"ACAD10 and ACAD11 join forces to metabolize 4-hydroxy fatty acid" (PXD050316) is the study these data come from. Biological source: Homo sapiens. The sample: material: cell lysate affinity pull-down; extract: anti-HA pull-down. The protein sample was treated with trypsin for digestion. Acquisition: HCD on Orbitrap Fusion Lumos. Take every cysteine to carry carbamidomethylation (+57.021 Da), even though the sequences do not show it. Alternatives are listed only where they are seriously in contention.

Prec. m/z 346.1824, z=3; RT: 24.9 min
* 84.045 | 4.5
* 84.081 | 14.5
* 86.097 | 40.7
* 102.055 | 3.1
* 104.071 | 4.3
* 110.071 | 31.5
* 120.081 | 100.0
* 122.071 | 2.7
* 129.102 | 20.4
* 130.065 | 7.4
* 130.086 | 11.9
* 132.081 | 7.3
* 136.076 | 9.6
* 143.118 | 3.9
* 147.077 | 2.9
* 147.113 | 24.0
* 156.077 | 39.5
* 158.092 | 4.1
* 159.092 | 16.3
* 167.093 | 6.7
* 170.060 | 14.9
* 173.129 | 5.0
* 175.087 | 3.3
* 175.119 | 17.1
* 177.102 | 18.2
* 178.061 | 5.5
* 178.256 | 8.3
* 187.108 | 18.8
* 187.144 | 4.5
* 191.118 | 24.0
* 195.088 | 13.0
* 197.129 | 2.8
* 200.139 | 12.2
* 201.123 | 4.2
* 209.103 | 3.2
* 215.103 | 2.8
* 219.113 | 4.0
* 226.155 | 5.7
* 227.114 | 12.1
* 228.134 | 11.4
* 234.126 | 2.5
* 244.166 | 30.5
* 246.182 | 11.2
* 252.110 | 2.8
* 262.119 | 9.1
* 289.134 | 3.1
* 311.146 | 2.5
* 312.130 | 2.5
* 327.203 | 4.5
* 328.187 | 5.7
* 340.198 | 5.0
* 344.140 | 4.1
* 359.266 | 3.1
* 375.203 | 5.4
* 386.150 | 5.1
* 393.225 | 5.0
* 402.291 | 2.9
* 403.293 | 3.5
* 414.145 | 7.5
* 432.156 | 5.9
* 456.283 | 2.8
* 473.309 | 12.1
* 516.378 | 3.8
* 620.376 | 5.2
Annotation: 86.097 imm L/I, 110.071 imm H, 120.081 imm F, 156.077 y1, 177.102 a2, 209.103 y2-H2O, 227.114 y2, 234.126 a3, 252.110 internal GHG, 262.119 b3, 340.198 y3
ID: GFGHGAGLLAH (tentative, 40%); alternatively something else (tentative, 60%)
Measured neutral mass: 1035.525 Da